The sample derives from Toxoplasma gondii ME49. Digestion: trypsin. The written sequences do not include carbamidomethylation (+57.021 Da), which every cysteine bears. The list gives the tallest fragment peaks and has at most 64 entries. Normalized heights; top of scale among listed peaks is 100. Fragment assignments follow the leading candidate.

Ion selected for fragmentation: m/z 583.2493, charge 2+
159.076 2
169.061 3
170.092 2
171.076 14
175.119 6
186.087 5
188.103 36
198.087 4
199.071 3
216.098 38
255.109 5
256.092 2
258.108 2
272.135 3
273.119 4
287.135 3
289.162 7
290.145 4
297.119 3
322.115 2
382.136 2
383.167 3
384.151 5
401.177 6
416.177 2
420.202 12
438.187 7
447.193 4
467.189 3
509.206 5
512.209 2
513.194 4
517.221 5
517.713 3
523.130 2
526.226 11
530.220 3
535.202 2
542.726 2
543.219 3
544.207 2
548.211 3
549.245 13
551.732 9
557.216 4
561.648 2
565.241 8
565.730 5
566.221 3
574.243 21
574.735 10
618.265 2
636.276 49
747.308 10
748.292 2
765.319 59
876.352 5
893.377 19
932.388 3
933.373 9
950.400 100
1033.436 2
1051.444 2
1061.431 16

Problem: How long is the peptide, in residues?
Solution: Length: 10 residues.

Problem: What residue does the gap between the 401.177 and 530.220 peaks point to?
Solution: Between the peaks lies a gap of 129.043, matching glutamate (E), for which the residue mass is 129.043.

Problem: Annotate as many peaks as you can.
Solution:
175.119	y1 +R
289.162	y2 +N
420.202	y3 +M
549.245	y4 +E
636.276	y5 +S
765.319	y6 +E
383.167	y6++
893.377	y7 +Q
447.193	y7++
950.400	y8 +G
1051.444	y9 +T
526.226	y9++
216.098	b2 +NT
273.119	b3 +G
401.177	b4 +Q
530.220	b5 +E
272.135	y2-NH3
618.265	y5-H2O
747.308	y6-H2O
748.292	y6-NH3
876.352	y7-NH3
438.187	y7-H2O++
932.388	y8-H2O
933.373	y8-NH3
467.189	y8-NH3++
1033.436	y9-H2O
517.221	y9-H2O++
517.713	y9-NH3++
198.087	b2-H2O
199.071	b2-NH3
255.109	b3-H2O
256.092	b3-NH3
384.151	b4-NH3
512.209	b5-H2O
513.194	b5-NH3
188.103	a2
574.243	prec-H2O++
574.735	prec-NH3++
159.076	TG internal
186.087	GQ internal
258.108	QE internal
287.135	TGQ internal
416.177	TGQE internal

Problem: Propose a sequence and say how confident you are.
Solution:
* NTGQESEMNR - firm, 99%

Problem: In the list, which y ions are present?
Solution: y1, y2, y3, y4, y5, y6, y7, y8 and y9.

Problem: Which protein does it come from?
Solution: fructose-bisphosphatase (TGME49_247510, A0A125YGG4), residues 55 to 64.